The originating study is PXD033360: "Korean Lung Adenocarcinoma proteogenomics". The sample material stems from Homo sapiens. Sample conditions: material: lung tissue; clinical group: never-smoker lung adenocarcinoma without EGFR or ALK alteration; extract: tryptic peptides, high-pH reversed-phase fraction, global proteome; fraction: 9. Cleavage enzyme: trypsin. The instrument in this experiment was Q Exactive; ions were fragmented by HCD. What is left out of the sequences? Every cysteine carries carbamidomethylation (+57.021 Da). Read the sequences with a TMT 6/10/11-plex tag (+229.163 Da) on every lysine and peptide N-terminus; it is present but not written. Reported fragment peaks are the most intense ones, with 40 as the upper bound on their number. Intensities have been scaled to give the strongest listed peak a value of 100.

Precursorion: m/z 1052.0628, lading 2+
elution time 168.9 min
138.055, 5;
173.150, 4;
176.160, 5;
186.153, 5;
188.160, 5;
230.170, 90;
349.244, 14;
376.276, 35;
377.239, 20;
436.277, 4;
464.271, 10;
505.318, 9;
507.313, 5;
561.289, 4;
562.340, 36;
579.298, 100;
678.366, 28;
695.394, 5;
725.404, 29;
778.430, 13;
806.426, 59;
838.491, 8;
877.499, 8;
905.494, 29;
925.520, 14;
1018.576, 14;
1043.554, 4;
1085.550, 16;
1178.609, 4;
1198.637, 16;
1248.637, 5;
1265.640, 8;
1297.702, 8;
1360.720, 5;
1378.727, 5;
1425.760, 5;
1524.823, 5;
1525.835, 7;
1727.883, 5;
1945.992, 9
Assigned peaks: 376.276 = y_1+ +K, 505.318 = y_2+ +E, 562.340 = y_3+ +G, 725.404 = y_4+ +Y, 838.491 = y_5+ +L, 925.520 = y_6+ +S, 1085.550 = y_7+ +C, 1198.637 = y_8+ +L, 1297.702 = y_9+ +V, 1425.760 = y_10+ +Q, 1524.823 = y_11+ +V, 377.239 = b_1+ +F, 464.271 = b_2+ +S, 579.298 = b_3+ +D, 678.366 = b_4+ +V, 806.426 = b_5+ +Q, 905.494 = b_6+ +V, 1018.576 = b_7+ +L, 1178.609 = b_8+ +C, 1265.640 = b_9+ +S, 1378.727 = b_10+ +L, 561.289 = b_3-H2O+, 1360.720 = b_10-H2O+, 349.244 = a_1+, 436.277 = a_2+, 778.430 = a_5+, 877.499 = a_6+, 1043.554 = prec-NH3++, 230.170 = tag ion, 1525.835 = y_11+ 13C
Best match: FSDVQVLCSLYGEK [almost certain, 99%]
Mods: only the fixed ones | Monoisotopic mass: 2102.1124 Da | Explained intensity: 92% | Backbone bonds with an ion: 13 of 13 | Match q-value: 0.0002 | Species: Homo sapiens | Precursor neutral mass: 2102.111 Da | Residues whose order the peaks leave open: none